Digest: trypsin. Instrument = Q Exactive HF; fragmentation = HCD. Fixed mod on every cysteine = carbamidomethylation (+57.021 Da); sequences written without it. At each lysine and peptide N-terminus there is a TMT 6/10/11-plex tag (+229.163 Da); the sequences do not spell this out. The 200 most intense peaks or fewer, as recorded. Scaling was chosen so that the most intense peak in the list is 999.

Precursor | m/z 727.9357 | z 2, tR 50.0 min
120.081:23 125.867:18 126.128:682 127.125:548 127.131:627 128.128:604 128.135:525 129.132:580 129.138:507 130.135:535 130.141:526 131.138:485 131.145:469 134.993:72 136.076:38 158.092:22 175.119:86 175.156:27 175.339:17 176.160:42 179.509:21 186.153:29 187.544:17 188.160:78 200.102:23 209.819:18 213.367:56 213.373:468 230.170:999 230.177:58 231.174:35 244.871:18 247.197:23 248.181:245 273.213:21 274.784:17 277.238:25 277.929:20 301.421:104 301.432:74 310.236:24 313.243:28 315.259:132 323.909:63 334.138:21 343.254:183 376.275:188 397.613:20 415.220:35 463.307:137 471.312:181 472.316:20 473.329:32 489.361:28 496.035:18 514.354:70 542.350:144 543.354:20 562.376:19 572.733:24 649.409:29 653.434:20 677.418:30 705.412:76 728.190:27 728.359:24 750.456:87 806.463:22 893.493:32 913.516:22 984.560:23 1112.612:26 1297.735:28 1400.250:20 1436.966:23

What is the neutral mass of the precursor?
Mass (neutral) 1453.857 Da, computed as (m/z − 1.00728) × 2.

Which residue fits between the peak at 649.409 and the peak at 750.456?
The gap comes to 101.047. The residue that fits is threonine (T), residue mass 101.048.

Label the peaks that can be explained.
126.128 (reporter), 127.125 (reporter), 127.131 (reporter), 128.128 (reporter), 128.135 (reporter), 129.132 (reporter), 129.138 (reporter), 130.135 (reporter), 130.141 (reporter), 131.138 (reporter), 131.145 (reporter), 136.076 (immonium Y), 230.170 (tag ion), 231.174 (tag ion isotope), 315.259 (a1), 343.254 (b1), 376.275 (y1), 463.307 (y2), 471.312 (b2), 472.316 (b2 isotope), 514.354 (a3), 542.350 (b3), 543.354 (b3 isotope), 562.376 (y3), 649.409 (y4), 677.418 (a4), 705.412 (b4), 750.456 (y5), 806.463 (b5), 893.493 (b6), 913.516 (y6), 984.560 (y7), 1112.612 (y8)

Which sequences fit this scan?
LQAYTSVSK
Confidence: almost certain